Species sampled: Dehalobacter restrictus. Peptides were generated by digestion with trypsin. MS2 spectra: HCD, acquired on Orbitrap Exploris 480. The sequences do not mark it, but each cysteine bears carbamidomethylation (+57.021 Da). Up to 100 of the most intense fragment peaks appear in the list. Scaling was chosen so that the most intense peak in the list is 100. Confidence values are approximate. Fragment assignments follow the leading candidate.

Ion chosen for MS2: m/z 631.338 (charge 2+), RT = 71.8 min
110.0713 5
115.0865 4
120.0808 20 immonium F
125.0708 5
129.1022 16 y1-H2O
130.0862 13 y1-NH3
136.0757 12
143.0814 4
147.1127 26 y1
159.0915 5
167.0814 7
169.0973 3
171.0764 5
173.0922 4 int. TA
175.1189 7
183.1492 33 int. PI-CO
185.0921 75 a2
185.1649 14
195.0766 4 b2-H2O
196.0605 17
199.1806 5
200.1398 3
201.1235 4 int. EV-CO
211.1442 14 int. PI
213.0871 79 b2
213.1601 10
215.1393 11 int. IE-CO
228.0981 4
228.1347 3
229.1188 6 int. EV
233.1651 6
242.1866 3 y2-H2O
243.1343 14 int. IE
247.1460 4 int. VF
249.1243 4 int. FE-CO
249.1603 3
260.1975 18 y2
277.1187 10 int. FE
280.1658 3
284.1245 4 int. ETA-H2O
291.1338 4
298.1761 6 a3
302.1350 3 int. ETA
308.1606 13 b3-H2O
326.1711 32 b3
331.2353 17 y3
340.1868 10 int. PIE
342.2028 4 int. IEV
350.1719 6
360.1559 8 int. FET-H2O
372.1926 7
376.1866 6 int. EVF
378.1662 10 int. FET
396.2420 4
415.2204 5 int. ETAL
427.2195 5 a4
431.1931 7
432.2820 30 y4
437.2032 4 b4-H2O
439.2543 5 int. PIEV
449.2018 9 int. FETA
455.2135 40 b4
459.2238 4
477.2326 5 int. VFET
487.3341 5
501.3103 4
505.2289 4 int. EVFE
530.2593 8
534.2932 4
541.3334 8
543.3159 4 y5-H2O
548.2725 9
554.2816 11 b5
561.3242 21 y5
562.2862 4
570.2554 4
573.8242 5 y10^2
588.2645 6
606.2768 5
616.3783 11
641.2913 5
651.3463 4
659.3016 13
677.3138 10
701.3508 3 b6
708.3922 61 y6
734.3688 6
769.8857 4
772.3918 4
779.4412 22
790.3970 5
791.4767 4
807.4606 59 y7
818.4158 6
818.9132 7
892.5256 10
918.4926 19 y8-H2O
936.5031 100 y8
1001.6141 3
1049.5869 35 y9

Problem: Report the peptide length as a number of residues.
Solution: 11 residues long.

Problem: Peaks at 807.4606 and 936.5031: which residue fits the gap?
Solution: The gap comes to 129.0425. The residue that fits is glutamate (E), residue mass 129.0426.

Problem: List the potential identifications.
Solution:
* DPIEVFETALK, 0.99

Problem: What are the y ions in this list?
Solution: y1, y2, y3, y4, y5, y6, y7, y8, y9 and y10.

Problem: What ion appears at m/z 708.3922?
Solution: The peak at m/z 708.3922 is y6: the last 6 residues (FETALK), charge 1+.

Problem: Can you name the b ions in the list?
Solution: b2, b3, b4, b5 and b6.